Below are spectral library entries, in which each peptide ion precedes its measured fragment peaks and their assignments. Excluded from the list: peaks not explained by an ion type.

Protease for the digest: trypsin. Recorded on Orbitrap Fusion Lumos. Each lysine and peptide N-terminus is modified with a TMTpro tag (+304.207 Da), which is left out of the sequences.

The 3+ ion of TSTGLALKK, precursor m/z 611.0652
305.214	52	cleaved tag
378.267	12	a1+
406.262	40	b1+
442.313	18	y2++
451.319	100	y1+
493.294	17	b2+
498.855	22	y3++
534.373	41	y4++
590.915	8	y5++
594.341	21	b3+
605.060	23	prec-H2O+++
619.427	21	y6++
651.361	32	b4+
669.952	16	y7++
670.453	17	y7++ isotope
690.936	38	b8++
713.467	51	y8++
736.451	19	a5+
764.448	41	b5+
948.565	54	b7+
996.702	30	y3+
1067.746	31	y4+
1237.857	12	y6+
Match probability: 0.99

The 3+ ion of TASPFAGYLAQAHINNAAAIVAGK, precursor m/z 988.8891
110.071	31	imm. H
136.076	21	imm. Y
406.261	23	b1+
451.320	62	y1+
477.300	33	b2+
508.341	68	y2+
564.331	40	b3+
579.377	98	y3+
678.446	100	y4+
791.533	29	y5+
808.452	27	b5+
810.426	65	b13++
862.568	30	y6+
866.970	33	b14++
879.491	38	b6+
923.993	34	b15++
933.606	32	y7+
936.512	53	b7+
1004.642	23	y8+
1016.530	31	b17++
1052.059	22	b18++
1071.576	19	a8+
1087.576	32	b19++
1099.573	38	b8+
1193.649	23	b21++
1212.654	28	b9+
1232.731	42	y10+
1283.691	21	b10+
1411.759	31	b11+
1482.804	45	b12+
Match probability: 0.99

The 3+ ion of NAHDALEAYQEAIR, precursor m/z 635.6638
110.071	16	imm. H
253.093	4	int(HD)
288.203	5	y2+
292.128	2	int(YQ)
305.214	8	cleaved tag
314.181	14	b3++
359.239	4	y3+
371.693	100	b4++
407.212	52	b5++
419.257	8	b1+
462.300	8	a2+
463.755	6	b6++
490.293	26	b2+
528.275	11	b7++
563.793	6	b8++
599.315	3	y5-NH3+
616.341	8	y5+
742.382	4	b4+
779.403	14	y6+
850.439	23	y7+
961.474	5	y8-H2O+
979.483	28	y8+
1092.566	16	y9+
1163.599	11	y10+
1278.630	9	y11+
Match probability: 0.99